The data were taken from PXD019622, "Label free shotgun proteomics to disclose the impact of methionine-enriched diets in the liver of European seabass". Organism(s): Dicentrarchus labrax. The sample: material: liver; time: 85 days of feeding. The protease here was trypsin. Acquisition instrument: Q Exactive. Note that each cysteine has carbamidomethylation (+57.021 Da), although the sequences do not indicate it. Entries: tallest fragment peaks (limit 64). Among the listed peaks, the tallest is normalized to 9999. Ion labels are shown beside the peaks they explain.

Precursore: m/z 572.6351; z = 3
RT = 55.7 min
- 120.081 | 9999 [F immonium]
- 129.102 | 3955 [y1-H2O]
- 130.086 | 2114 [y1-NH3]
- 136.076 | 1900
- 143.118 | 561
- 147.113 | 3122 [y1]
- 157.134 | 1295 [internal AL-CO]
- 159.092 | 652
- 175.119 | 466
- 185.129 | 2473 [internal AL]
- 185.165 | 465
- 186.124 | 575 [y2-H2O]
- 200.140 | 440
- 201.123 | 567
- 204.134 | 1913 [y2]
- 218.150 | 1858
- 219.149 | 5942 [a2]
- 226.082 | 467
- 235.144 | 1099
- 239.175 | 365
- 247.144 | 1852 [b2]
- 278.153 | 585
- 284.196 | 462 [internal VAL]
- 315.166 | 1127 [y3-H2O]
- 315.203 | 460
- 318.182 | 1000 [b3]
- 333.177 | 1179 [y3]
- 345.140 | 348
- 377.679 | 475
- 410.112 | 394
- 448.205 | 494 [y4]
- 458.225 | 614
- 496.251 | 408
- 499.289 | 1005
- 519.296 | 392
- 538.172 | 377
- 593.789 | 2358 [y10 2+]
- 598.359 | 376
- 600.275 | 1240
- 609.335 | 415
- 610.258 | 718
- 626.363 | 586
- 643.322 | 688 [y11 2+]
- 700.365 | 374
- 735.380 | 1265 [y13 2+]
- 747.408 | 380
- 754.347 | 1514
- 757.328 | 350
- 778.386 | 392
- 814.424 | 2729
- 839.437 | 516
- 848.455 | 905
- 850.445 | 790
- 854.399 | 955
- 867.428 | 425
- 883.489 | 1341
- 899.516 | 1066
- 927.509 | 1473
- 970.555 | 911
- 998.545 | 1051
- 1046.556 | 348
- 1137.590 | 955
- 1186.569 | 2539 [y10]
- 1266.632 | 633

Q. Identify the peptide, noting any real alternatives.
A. FVALVPQREEVDEGK
How sure: 0.99
Another precursor seems to contribute: VYGDIVPSPAK, charge 2, m/z 573.32; its peaks: y2 (218.150); y3 (315.203); y5 (499.289); y6 (598.359); y9 (883.489); y10 (1046.556)